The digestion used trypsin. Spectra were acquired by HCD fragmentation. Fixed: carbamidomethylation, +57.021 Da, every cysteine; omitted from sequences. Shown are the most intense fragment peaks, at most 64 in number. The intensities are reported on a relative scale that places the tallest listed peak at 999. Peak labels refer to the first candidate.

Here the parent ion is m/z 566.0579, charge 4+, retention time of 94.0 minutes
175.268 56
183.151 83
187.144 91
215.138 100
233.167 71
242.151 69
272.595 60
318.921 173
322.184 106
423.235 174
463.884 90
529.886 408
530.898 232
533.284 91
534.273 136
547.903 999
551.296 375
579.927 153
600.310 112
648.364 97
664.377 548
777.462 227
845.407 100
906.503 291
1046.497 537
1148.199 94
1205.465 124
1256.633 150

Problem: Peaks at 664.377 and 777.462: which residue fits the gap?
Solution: The residue matching the gap of 113.085 is leucine or isoleucine (L/I), residue mass 113.084.

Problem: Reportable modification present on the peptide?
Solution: The answer is no.

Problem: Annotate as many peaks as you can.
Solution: 187.144 int TL-CO, 215.138 int TL, 242.151 int LQ, 322.184 y2, 423.235 y3, 533.284 y4-H2O, 534.273 y4-NH3, 551.296 y4, 600.310 b5, 664.377 y5, 777.462 y6, 906.503 y7, 1046.497 b9, 1256.633 b11

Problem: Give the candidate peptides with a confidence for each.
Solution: TTLFHPDYAPLVELLQTFR - 99%

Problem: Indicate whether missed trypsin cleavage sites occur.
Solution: None were missed.

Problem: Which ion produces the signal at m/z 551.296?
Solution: m/z 551.296 is labelled y4, which refers to the last 4 residues (QTFR), charge 1+.